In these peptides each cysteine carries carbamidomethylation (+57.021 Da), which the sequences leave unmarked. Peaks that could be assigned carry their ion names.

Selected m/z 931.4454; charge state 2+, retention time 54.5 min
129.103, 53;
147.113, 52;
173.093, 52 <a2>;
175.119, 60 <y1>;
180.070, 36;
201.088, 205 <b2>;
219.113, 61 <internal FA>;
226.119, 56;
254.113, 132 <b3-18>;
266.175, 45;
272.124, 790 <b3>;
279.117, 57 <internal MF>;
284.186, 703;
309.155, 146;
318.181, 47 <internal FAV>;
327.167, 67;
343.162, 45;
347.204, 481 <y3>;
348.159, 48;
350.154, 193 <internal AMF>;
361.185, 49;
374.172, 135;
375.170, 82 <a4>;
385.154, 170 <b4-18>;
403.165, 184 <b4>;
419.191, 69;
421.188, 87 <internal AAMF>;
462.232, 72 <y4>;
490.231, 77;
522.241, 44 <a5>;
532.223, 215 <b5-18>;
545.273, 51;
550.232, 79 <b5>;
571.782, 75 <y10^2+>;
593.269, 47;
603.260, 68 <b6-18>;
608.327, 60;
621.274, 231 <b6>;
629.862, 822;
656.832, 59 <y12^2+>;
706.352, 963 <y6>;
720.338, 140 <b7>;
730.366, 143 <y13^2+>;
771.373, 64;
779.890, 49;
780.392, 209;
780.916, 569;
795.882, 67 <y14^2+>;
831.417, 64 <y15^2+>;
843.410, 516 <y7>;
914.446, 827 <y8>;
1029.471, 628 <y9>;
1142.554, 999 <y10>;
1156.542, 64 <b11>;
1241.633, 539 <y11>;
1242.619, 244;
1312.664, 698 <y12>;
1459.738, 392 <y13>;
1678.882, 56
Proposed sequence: EAAMFAVLDAHPFDATR (prob. 99%)
Modified residues: none; Mass error: -3.6 ppm; Bonds covered: 13 of 16; Taxon: Myxococcus xanthus

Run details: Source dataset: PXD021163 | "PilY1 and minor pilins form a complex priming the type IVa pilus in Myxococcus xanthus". The sample was taken from Myxococcus xanthus DK 1622. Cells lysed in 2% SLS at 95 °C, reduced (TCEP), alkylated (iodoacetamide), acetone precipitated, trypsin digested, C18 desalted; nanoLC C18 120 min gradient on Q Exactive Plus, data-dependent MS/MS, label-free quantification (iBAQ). Recorded for this sample: strain: DK1622 derivative. Proteins were proteolysed with trypsin.